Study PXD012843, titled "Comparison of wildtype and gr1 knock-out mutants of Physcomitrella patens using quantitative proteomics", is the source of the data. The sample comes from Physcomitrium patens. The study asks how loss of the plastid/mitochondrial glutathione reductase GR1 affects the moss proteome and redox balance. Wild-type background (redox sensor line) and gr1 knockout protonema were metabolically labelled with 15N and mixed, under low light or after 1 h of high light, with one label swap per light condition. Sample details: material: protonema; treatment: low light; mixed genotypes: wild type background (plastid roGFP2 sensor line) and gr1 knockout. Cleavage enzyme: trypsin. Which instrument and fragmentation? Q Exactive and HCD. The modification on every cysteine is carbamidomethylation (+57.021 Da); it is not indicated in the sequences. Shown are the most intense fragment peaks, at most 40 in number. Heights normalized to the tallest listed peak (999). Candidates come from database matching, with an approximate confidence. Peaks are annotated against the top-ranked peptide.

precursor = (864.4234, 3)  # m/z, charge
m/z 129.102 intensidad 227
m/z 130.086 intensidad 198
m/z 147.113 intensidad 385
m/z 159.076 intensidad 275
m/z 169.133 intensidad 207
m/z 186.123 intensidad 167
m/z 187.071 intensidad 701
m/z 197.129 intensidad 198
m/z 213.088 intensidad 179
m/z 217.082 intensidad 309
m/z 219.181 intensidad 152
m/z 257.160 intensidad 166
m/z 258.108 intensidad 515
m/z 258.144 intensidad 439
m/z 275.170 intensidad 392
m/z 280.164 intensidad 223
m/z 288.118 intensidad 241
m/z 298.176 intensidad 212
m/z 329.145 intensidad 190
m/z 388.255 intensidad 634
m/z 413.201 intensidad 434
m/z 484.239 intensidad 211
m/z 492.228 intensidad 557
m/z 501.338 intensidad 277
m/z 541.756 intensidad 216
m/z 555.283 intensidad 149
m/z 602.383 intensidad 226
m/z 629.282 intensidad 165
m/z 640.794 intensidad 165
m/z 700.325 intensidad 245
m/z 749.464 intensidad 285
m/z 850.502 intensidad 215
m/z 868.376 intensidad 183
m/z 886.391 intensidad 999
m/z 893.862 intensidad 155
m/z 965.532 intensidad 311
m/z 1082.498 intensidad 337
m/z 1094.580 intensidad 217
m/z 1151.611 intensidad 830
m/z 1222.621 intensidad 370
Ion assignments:
147.113  y1
275.170  y2
388.255  y3
501.338  y4
602.383  y5
749.464  y6
850.502  y7
965.532  y8
1094.580  y9
1151.611  y10
1222.621  y11
187.071  b2
258.108  b3
329.145  b4
700.325  b8
886.391  b10
492.228  b11²⁺
1082.498  b12
541.756  b12²⁺
129.102  y1-H2O
130.086  y1-NH3
257.160  y2-H2O
258.144  y2-NH3
868.376  b10-H2O
640.794  b14-H2O²⁺
159.076  a2
169.133  int(PV-CO)
186.123  int(GK)
197.129  int(PV)
217.082  int(TD)
280.164  int(PVT-H2O)
288.118  int(TDA)
298.176  int(PVT)
413.201  int(PVTD)
484.239  int(PVTDA)
Interpretation: DAAAGKGEDAPVTDAAGEDTFTIIQK - very strong, 99%
PTMs: none
Calculated mass: 2590.2399 Da
Mass error: +3.3 ppm
Intensity explained: 94%
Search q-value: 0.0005
Source protein: Acyl carrier protein (LOC112291953, A0A2K1JJ67)
Taxon: Physcomitrium patens